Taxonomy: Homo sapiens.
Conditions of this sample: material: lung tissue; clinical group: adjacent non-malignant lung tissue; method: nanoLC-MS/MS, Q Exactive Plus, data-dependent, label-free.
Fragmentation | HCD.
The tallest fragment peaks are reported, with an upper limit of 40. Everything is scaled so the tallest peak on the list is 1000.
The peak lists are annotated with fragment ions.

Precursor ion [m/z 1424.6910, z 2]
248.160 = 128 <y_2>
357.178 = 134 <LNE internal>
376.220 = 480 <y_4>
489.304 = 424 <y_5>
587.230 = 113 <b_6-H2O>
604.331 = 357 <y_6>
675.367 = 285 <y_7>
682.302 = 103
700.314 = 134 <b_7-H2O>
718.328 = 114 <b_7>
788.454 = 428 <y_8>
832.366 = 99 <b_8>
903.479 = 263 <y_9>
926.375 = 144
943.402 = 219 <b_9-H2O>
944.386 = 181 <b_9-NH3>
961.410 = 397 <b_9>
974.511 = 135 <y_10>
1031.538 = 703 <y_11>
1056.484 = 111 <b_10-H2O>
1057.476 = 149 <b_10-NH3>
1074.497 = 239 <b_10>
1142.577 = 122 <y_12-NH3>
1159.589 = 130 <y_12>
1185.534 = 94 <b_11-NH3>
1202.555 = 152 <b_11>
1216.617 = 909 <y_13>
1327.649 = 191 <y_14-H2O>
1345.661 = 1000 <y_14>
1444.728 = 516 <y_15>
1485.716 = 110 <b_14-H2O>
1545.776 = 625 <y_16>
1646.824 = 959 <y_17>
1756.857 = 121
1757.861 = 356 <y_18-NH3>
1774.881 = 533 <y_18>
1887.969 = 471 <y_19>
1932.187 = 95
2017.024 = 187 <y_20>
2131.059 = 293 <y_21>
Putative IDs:
* SSLN(deam)DSLNELQTTVEGQGADLADLGATK (prob. 99%)
Modifications: deamidation on N4; Molecular formula: C117H194N32O50; Monoisotopic mass: 2847.3622 Da; Intensity explained: 96%; Source protein: EMILIN-1 (EMILIN1, Q9Y6C2); Position in protein: 655-682; Species: Homo sapiens; Order not fixed by the main ion series: S1-L7, G25-A26, T27-K28